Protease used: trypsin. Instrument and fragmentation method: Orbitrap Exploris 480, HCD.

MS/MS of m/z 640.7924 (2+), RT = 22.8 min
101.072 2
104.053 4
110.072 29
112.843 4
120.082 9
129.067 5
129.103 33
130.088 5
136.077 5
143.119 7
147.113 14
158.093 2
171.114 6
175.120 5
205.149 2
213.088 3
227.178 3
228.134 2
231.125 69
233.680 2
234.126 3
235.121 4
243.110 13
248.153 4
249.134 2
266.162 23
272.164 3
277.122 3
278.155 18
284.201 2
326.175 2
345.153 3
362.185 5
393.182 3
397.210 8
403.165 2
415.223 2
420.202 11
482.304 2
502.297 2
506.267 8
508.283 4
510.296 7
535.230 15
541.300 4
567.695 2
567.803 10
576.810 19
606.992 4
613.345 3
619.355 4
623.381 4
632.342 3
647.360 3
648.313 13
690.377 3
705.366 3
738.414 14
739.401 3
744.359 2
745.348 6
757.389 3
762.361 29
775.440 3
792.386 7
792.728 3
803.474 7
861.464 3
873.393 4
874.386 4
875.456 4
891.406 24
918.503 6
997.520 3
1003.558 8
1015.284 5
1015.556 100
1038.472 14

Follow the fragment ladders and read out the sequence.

A precursor at m/z 640.7924 with charge 2+ means a neutral mass of 1279.570 Da.

y-ion ladder, read starting at the C-terminus, from H2O plus a proton (19.018):
y1 175.120: +156.102 = R
y3 420.202: +245.082 = a gap that fits M + N (order open)
y4 535.230: +115.028 = D
y5 648.313: +113.083 = L/I
y6 762.361: +114.048 = N
y7 891.406: +129.045 = E
y8 1038.472: +147.066 = F
From the last y ion to the intact peptide (MH+): 242.11 = a gap that fits N + Q (order open)

b ladder (N-terminus first), start = proton (1.007):
b? 129.067: +128.060 = a gap that fits Q, or A + G (order open)
b? 243.110: +114.043 = N

Reading, N- to C-terminus: <gap 128.060>NFENLD<gap 245.082>R (unresolved stretches are given as masses). Each L may be isoleucine.

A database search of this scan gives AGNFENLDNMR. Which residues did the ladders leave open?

AG accounts for the 128.060 gap (calc. 128.059).
NM accounts for the 245.082 gap (calc. 245.083).
The whole peptide comes to 1279.562 Da, against 1279.570 measured.

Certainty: confident, 99%
Interpreted peaks:
175.120 → y1+
420.202 → y3+
535.230 → y4+
648.313 → y5+
762.361 → y6+
891.406 → y7+
1038.472 → y8+
129.067 → b2+
243.110 → b3+
158.093 → y1-NH3+
744.359 → y6-H2O+
873.393 → y7-H2O+
874.386 → y7-NH3+
101.072 → a2+
104.053 → imm(M)
120.082 → imm(F)
Probable second peptide in the scan: KHPDLAILDMK, charge 2, m/z 640.86; its peaks: y1+ 147.113, b2+ 266.162, y2+ 278.155, y3+ 393.182, y4+ 506.267, y5+ 619.355, y7+ 803.474, y8+ 918.503, b9+ 1003.558, y9+ 1015.556